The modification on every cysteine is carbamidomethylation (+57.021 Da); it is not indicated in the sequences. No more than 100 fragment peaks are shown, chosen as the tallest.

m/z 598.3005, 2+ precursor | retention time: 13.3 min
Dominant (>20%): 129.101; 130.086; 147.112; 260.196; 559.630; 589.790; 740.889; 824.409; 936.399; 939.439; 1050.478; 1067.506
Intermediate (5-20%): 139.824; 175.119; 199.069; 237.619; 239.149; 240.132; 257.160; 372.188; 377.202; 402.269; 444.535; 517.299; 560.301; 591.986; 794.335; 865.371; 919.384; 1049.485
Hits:
1. KQDGSYDAAIK (99%)
Mods: none
Molecular formula: C51H82N14O19
Matched intensity: 82%
Bonds covered: 8 of 10
Protein match: PH domain-containing protein (tbc-2, Q23419)
Protein positions: 671-681
Observed mass: 1194.586 Da
Order not fixed by the main ion series: G4-Y6
Ion assignments: 129.101: y1-H2O, 939.439: y9, 147.112: y1, 936.399: b9, 1067.506: y10, 589.790: p-NH3^2, 1050.478: y10-NH3, 260.196: y2, 824.409: y8, 130.086: y1-NH3, 402.269: y4, 1049.485: b10, 239.149: b2-H2O, 865.371: b8, 794.335: b7, 240.132: b2-NH3, 372.188: b3, 257.160: b2, 517.299: y5, 919.384: b9-NH3

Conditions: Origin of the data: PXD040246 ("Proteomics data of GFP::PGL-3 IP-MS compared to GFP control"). Material from Caenorhabditis elegans was analysed. Sample details: material: embryos; treatment: heat stress (26 °C); extract: GFP-Trap immunoprecipitation. Digestion of the proteins employed trypsin. Tandem mass spectra were obtained on Orbitrap Exploris 480 by means of HCD fragmentation.